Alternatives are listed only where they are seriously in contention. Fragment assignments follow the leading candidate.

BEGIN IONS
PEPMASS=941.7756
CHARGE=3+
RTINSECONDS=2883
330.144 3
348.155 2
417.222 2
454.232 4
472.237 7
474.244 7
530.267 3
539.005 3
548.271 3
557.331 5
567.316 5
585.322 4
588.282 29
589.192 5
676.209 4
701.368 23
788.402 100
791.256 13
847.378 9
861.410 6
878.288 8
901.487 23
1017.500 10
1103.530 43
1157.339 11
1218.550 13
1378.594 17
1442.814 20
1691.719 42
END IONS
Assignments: 417.222 is y4 | 474.244 is y5 | 588.282 is y6 | 701.368 is y7 | 788.402 is y8 | 901.487 is y9 | 1103.530 is y11 | 1218.550 is y12 | 1378.594 is y13 | 1691.719 is y16 | 472.237 is b5 | 585.322 is b6 | 454.232 is b5-H2O | 567.316 is b6-H2O | 557.331 is a6 | 330.144 is internal PSY-H2O | 348.155 is internal PSY | 548.271 is internal PSYLS | 589.192 is internal PTDC[+57.0215]D
Rank 1: LAETGIPSYLSPTDC[+57.0215]DSDISINGGGQR
Conf.: 90%
Mods: carbamidomethylation on C15
Molecular formula: C117H187N33O46S
Mass error: +0.7 ppm
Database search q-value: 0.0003
Protein: Fe3+-siderophore ABC transporter,substrate binding protein (CMN_00335, A0AAI8ZG53)
Species: Clavibacter nebraskensis
Neutral mass: 2822.305 Da
Order not shown by the fragments: L1-G5, P7-S11, P12-D14, S17-D18, G24-R27

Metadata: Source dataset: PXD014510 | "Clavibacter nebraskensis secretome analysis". Species of origin: Clavibacter nebraskensis NCPPB 2581. Experimental condition: material: bacterial secretome; strain: DOAB232 (weakly aggressive); medium: tomato xylem sap (non-host). Proteins were subjected to digestion with trypsin. Acquisition was done on Q Exactive.